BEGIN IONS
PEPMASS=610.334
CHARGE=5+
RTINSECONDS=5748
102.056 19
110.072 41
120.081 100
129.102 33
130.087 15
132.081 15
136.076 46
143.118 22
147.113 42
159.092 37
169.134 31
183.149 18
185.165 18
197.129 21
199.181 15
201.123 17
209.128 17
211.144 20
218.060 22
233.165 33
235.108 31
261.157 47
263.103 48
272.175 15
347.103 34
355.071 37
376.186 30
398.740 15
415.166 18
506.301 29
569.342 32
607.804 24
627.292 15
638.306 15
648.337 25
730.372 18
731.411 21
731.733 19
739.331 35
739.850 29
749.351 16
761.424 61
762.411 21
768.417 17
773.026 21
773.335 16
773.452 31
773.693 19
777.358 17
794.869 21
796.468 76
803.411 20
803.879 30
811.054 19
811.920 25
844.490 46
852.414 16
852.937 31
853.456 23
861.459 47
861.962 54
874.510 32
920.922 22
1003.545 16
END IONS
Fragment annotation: {"y1": 147.113, "y5": 569.342, "y8": 796.468, "y8++": 398.740, "b13++": 811.920, "b14++": 861.459, "y1-H2O": 129.102, "y1-NH3": 130.087, "b13-NH3++": 803.411, "a2": 272.175, "immonium E": 102.056, "immonium H": 110.072, "immonium Y": 136.076, "immonium W": 159.092, "b14++ M+1": 861.962}
Proposed peptide: WLLQHTEYRPQVAVICGSGLGGLTAHLK, 60%

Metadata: Origin (species): Mus musculus. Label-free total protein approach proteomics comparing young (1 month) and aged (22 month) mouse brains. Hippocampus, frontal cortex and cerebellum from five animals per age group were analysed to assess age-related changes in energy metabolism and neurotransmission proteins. The sample: strain: C57BL/10J; extract: SDS lysate, MED FASP LysC and trypsin digest. The protease used was trypsin. The mass spectrometer used was Q Exactive HF, with HCD as the fragmentation method.